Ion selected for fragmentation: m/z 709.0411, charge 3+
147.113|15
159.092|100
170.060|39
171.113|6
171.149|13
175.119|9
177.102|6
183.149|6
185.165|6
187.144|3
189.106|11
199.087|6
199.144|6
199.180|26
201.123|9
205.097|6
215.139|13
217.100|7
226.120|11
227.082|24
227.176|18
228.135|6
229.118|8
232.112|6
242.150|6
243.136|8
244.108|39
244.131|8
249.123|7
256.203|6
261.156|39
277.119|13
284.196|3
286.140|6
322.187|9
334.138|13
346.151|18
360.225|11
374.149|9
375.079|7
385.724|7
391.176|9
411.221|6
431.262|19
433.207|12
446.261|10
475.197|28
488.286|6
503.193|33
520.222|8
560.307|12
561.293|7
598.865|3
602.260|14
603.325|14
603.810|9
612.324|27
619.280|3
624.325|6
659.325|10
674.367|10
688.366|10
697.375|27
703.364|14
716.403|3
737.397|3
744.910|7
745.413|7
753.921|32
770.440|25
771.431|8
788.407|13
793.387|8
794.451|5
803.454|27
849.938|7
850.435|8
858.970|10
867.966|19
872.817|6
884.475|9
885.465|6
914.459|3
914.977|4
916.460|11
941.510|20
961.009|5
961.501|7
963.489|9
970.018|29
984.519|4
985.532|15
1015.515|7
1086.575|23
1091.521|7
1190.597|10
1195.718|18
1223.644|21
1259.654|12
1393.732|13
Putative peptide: WGFEVIGIHTTNPLEAVNK
Certainty: 0.99
Competing matches: none in contention
Elemental formula: C98H149N25O28
Monoisotopic mass: 2124.1004 Da
Share of listed intensity explained: 59%
Bond coverage: 16 of 18
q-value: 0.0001
Measured neutral mass: 2124.101 Da
Peak identities: y1 = 147.113 | immonium W = 159.092 | IG internal = 171.113 | GF-28 internal = 177.102 | EV-28 internal = 201.123 | GF internal = 205.097 | LE-28 internal = 215.139 | EV internal = 229.118 | LE internal = 243.136 | b2 = 244.108 | y2-17 = 244.131 | FE-28 internal = 249.123 | y2 = 261.156 | FE internal = 277.119 | IGI internal = 284.196 | GFE internal = 334.138 | y3 = 360.225 | y7^2+ = 385.724 | b3 = 391.176 | PLEA internal = 411.221 | y4 = 431.262 | GFEV internal = 433.207 | b4 = 520.222 | y5 = 560.307 | y11-18^2+ = 603.325 | y11-17^2+ = 603.810 | y11^2+ = 612.324 | b5 = 619.280 | y13-18^2+ = 688.366 | y13^2+ = 697.375 | precursor-17^3+ = 703.364 | y14-18^2+ = 744.910 | y14-17^2+ = 745.413 | y14^2+ = 753.921 | y7 = 770.440 | y15-18^2+ = 794.451 | y15^2+ = 803.454 | y16-18^2+ = 858.970 | y16^2+ = 867.966 | y8 = 884.475 | y17^2+ = 941.510 | y18-18^2+ = 961.009 | y18-17^2+ = 961.501 | y18^2+ = 970.018 | y9 = 985.532 | y10 = 1086.575 | y11 = 1223.644 | y13 = 1393.732

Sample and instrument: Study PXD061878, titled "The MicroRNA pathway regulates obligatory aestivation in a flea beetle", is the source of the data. Sample source (organism): Psylliodes chrysocephalus. The study asks whether the microRNA pathway regulates obligatory summer dormancy (aestivation) in the cabbage stem flea beetle. Female adults fed dsRNA against Dicer-1 and Drosha, or control dsRNA against GFP, were sampled before aestivation (5 days) and during aestivation (15 days), with controls also at 30 days. Whole-body proteomes were compared by label-free quantification. Sample details: material: whole body, adult females (pool of 4). Proteins were digested with trypsin. The measurements used Q Exactive as the mass spectrometer and HCD for fragmentation.